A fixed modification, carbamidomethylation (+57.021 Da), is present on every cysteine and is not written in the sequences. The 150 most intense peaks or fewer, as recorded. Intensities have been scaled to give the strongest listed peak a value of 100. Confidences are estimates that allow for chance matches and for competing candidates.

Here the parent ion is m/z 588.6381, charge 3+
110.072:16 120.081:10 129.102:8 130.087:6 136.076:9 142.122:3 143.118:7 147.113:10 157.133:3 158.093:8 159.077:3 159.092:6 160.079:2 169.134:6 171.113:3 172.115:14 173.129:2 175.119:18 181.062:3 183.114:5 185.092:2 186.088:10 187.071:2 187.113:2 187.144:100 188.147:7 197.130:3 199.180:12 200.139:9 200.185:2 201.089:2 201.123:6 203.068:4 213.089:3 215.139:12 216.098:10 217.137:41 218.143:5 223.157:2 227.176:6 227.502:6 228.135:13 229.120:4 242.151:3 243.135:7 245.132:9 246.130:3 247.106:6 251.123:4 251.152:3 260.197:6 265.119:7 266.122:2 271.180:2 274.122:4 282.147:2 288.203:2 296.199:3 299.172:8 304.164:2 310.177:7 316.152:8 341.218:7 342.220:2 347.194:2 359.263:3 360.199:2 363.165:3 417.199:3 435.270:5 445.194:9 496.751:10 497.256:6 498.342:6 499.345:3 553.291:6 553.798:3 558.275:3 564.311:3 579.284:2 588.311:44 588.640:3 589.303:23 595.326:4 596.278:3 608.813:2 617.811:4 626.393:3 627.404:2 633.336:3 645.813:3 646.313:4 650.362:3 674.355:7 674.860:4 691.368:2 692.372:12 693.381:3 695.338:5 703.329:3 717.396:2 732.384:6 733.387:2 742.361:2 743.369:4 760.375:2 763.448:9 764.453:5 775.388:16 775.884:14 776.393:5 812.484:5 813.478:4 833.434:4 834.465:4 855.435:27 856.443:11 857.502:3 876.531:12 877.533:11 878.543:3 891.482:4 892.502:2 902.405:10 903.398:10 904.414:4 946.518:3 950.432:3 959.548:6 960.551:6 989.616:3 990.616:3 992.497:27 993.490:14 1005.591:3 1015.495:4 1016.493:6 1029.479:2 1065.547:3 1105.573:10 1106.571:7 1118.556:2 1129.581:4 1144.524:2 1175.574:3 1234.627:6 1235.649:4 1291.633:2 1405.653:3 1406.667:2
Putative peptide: TISDLELHYQEFIR
Reliability: 99%
Modifications: none
Elemental formula: C80H122N20O25
Monoisotopic mass: 1762.8890 Da
Protein match: Desmoplakin (DSP, E1BKT9)
Position in protein: 589-602
Taxon: Bos taurus
Neutral mass: 1762.892 Da
Marked peaks:
110.072 imm. H
120.081 imm. F
136.076 imm. Y
158.093 y1-NH3
173.129 int(IS-CO)
175.119 y1
183.114 int(IS-H2O)
187.144 a2
188.147 a2 13C
197.130 b2-H2O
201.123 int(IS)
203.068 int(SD)
215.139 b2
223.157 int(LH-CO)
229.120 int(DL)
243.135 int(LE)
251.152 int(LH)
271.180 y2-NH3
288.203 y2
316.152 int(ISD)
417.199 b4
435.270 y3
445.194 int(SDLE)
496.751 y7^2
497.256 y7^2 13C
553.291 y8^2
553.798 y8^2 13C
564.311 y4
588.640 prec^3
608.813 y9-H2O^2
617.811 y9^2
674.355 y10^2
674.860 y10^2 13C
692.372 y5
693.381 y5 13C
775.388 y12^2
775.884 y12^2 13C
776.393 y12^2 13C2
855.435 y6
856.443 y6 13C
992.497 y7
1105.573 y8
1106.571 y8 13C
1234.627 y9

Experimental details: The sample was sourced from Bos taurus. Experimental condition: strain: Holstein; material: rumen epithelium. The protease here was trypsin. The peptide ions were fragmented by HCD; the mass spectrometer was Q Exactive HF.